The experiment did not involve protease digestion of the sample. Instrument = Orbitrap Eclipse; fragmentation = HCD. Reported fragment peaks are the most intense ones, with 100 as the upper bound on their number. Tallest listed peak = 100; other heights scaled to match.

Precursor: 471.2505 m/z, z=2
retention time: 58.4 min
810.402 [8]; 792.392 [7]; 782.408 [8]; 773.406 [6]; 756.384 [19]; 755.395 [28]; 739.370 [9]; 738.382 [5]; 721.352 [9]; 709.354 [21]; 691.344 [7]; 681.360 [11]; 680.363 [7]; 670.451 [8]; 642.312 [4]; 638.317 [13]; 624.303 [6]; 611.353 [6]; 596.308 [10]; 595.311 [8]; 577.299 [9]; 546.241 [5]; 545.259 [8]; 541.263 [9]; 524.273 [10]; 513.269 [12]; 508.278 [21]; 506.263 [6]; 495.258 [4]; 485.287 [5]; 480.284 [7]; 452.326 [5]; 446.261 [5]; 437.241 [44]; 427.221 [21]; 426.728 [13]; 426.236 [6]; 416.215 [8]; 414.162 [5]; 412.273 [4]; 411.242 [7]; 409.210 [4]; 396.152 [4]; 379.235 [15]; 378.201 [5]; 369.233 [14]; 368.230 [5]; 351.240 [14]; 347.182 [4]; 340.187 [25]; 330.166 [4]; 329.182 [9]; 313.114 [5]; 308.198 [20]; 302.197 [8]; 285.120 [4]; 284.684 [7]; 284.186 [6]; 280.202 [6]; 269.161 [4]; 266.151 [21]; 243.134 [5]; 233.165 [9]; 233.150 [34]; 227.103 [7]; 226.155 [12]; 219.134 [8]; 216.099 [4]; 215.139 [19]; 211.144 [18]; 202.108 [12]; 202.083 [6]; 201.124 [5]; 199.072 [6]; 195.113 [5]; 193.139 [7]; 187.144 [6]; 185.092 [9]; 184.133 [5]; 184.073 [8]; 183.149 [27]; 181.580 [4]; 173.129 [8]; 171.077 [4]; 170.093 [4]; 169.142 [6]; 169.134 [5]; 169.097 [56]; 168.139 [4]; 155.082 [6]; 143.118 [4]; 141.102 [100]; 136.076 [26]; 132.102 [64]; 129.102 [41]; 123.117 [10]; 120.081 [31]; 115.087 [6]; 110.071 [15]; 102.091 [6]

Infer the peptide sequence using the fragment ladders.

Converting the precursor at m/z 471.2505 (2+) to neutral mass gives 940.486 Da.

From a start of water plus a proton (19.018), the y ions read from the C-terminal end:
y1 132.102: +113.084 = L/I
y2 233.150: +101.048 = T
y(n) 773.406: +540.256 = residues left unassigned
End of the y ladder to MH+: 168.09 = a mass that would fit A + P

From the N-terminus, the b series, with one proton (1.007) as its origin:
b2 169.097: +168.090 = a mass that would fit A + P
b3 266.151: +97.054 = P
b4 379.235: +113.084 = L/I
b5 508.278: +129.043 = E
b6 595.311: +87.033 = S
b7 709.354: +114.043 = N
b8 810.402: +101.048 = T
MH+ less water exceeds the last b ion by 113.08, corresponding to L/I

From these steps alone: {168.090}PLESNTL. L is written for L/I.

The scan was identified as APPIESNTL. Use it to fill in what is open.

AP accounts for the 168.090 gap (calc. 168.090).
Its calculated mass is 940.487 Da, and the precursor gives 940.486.

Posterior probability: 0.99
Peak identities:
* 132.102 = y1
* 141.102 = a2
* 169.097 = b2
* 215.139 = y2-H2O
* 233.150 = y2
* 266.151 = b3
* 308.198 = int PPI
* 329.182 = y3-H2O
* 330.166 = y3-NH3
* 340.187 = int PIE
* 351.240 = a4
* 379.235 = b4
* 416.215 = y4-H2O
* 427.221 = int PIES
* 437.241 = int PPIE
* 480.284 = a5
* 508.278 = b5
* 524.273 = int PPIES
* 541.263 = int PIESN
* 545.259 = y5-H2O
* 546.241 = y5-NH3
* 577.299 = b6-H2O
* 595.311 = b6
* 638.317 = int PPIESN
* 642.312 = int PIESNT
* 681.360 = a7
* 691.344 = b7-H2O
* 709.354 = b7
* 755.395 = y7-H2O
* 756.384 = y7-NH3
* 773.406 = y7
* 782.408 = a8
* 792.392 = b8-H2O
* 810.402 = b8